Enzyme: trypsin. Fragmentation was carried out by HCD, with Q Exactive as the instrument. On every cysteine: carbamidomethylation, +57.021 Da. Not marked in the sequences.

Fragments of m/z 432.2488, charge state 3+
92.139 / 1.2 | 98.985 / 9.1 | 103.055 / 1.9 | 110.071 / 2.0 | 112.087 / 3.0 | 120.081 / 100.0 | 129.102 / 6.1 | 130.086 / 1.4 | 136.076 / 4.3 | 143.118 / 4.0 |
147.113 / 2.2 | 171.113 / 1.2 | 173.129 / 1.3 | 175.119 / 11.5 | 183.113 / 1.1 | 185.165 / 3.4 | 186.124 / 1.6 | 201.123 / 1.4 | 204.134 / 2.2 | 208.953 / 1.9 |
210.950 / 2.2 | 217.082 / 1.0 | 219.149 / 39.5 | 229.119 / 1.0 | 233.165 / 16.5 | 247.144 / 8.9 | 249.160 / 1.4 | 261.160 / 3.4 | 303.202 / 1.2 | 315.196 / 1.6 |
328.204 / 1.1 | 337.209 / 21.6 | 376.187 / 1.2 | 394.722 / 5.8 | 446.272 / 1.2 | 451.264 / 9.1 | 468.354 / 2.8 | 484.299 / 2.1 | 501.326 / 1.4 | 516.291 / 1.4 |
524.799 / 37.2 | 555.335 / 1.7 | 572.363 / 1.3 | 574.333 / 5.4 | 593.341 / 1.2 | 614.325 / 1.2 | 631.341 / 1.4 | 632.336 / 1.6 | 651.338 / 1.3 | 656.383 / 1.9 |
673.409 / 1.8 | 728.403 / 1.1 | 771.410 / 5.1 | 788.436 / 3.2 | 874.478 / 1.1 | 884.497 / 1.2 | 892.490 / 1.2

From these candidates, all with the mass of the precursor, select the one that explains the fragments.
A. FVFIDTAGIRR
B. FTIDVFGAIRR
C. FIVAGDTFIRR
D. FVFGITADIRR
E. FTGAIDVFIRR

A
Match counts for b and y ions: 11 for A, 3 for B, 3 for C, 5 for D and 2 for E.

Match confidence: almost certain, 99%
Fragment matches: 175.12 [y1 +R], 501.33 [y4 +GIR], 572.36 [y5 +A], 673.41 [y6 +T], 337.21 [y6(2+)], 788.44 [y7 +D], 394.72 [y7(2+)], 451.26 [y8(2+) +I], 524.80 [y9(2+) +F], 574.33 [y10(2+) +V], 247.14 [b2 +FV], 484.30 [y4-NH3], 555.34 [y5-NH3], 656.38 [y6-NH3], 328.20 [y6-H2O(2+)], 771.41 [y7-NH3], 884.50 [y8-NH3], 219.15 [a2], 143.12 [internal-GI-CO], 171.11 [internal-GI], 201.12 [internal-ID-CO], 217.08 [internal-DT], 229.12 [internal-ID], 233.17 [internal-FI-CO], 261.16 [internal-FI], 376.19 [internal-FID], 112.09 [Imm-R-NH3], 120.08 [Imm-F]